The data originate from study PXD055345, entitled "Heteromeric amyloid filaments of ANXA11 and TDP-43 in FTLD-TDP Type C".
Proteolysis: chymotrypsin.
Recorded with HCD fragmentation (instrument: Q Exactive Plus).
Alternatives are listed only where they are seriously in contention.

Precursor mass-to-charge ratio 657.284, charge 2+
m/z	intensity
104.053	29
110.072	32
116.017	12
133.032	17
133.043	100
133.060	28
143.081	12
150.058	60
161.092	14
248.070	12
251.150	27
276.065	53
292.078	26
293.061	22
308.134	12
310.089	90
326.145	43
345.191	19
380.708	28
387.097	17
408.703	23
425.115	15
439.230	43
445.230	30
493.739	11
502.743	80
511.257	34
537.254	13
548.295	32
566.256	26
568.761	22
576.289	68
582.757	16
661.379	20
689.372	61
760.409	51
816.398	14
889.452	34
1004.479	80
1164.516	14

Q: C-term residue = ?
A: The residue is methionine (M).

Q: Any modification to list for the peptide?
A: Yes (carbamidomethylation on C10).

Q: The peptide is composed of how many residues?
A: 11 residues in total.

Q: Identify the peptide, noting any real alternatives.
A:
1. STHLHLAEDC[+57.0215]M: very strong, 99%

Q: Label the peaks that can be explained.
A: 150.058 -> y1, 310.089 -> y2, 425.115 -> y3, 326.145 -> b3, 439.230 -> b4, 576.289 -> b5, 689.372 -> b6, 345.191 -> b6++, 760.409 -> b7, 380.708 -> b7++, 889.452 -> b8, 445.230 -> b8++, 1004.479 -> b9, 502.743 -> b9++, 1164.516 -> b10, 582.757 -> b10++, 292.078 -> y2-H2O, 308.134 -> b3-H2O, 493.739 -> b9-H2O++, 161.092 -> a2, 548.295 -> a5, 661.379 -> a6, 248.070 -> internal-DC[+57.0215]-CO, 251.150 -> internal-HL, 276.065 -> internal-DC[+57.0215], 104.053 -> imm. M, 110.072 -> imm. H, 133.043 -> imm. C(cam)